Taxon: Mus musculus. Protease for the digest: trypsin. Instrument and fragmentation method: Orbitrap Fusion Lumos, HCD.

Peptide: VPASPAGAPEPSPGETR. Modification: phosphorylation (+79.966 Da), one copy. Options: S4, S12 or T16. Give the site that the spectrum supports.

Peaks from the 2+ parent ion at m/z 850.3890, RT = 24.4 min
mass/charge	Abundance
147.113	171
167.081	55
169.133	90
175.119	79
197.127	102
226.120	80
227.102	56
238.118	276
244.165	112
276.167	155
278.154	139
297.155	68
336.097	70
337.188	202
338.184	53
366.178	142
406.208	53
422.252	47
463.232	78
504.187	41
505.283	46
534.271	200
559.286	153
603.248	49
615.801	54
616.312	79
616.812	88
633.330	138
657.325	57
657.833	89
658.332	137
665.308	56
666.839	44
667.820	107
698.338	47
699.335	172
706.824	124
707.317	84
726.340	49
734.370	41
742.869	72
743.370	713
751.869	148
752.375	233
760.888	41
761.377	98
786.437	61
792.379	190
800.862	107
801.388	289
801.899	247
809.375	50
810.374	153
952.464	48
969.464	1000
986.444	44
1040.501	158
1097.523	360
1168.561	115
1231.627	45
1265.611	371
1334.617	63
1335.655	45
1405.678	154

The fragment evidence, y7 at 743.370, y9 at 969.464 and y13 at 1265.611, agrees with S4 but not with S12. S4 accounts for y7 at 743.370, y9 at 969.464 and y13 at 1265.611, which T16 cannot do. The modification sits at S4, so the peptide is VPAS(+79.97)PAGAPEPSPGETR.

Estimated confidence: very strong, 99%
Peak assignments:
969.464  y9
743.370  y7
1265.611  y13
1097.523  y11
752.375  y16-H3PO4++ M+1
337.188  b4-H3PO4
1040.501  y10
276.167  y2
1405.678  y15-H3PO4
559.286  y5
751.869  y16-H3PO4++
633.330  b8-H3PO4
1168.561  y12
800.862  y16++
667.820  y14-H3PO4++
197.127  b2
169.133  a2
226.120  PAG internal
175.119  y1
336.097  PAS(+79.97) internal
297.155  PAGA internal
227.102  PE internal
603.248  b6
726.340  y7-NH3
504.187  PAS(+79.97)PA internal